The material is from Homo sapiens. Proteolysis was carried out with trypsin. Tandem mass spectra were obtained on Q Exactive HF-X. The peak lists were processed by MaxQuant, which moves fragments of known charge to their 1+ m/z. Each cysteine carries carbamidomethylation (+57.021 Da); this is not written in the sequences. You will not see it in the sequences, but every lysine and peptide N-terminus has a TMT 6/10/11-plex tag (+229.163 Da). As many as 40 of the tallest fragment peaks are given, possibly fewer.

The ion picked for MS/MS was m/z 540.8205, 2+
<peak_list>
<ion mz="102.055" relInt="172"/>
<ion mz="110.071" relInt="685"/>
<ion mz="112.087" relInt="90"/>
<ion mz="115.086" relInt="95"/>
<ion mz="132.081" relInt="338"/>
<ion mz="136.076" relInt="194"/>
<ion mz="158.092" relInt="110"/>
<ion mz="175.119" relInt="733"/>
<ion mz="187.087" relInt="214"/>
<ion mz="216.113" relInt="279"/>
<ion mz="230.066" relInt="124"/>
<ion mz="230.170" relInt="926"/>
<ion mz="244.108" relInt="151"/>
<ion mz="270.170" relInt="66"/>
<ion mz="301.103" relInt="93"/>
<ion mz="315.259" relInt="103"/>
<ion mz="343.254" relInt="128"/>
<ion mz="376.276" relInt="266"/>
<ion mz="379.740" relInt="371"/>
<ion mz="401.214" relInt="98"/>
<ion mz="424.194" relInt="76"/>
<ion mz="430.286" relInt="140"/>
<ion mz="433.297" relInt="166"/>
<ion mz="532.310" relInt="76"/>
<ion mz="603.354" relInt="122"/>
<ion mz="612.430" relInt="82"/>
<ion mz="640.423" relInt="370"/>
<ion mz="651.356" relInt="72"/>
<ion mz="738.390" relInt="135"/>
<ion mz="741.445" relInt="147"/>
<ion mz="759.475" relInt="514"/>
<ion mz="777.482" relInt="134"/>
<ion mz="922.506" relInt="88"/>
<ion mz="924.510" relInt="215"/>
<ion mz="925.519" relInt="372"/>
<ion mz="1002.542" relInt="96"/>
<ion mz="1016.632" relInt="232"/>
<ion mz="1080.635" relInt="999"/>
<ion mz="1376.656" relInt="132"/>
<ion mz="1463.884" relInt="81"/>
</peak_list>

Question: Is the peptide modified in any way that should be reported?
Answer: No.

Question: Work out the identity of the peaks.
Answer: {"175.119": "y1 +R", "651.356": "y5", "738.390": "y6 +S", "343.254": "b1 +L", "430.286": "b2 +S", "640.423": "b4 +PL", "777.482": "b5 +H", "158.092": "y1-NH3", "424.194": "y3-NH3", "759.475": "b5-H2O", "315.259": "a1", "612.430": "a4", "532.310": "parent-NH3²⁺", "1080.635": "parent", "102.055": "E immonium", "110.071": "H immonium", "112.087": "R-NH3 immonium", "230.170": "cleaved tag"}

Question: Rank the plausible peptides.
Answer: LSPLHER, probability 0.98

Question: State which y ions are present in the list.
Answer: y1, y5 and y6.

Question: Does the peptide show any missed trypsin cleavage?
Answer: It has none.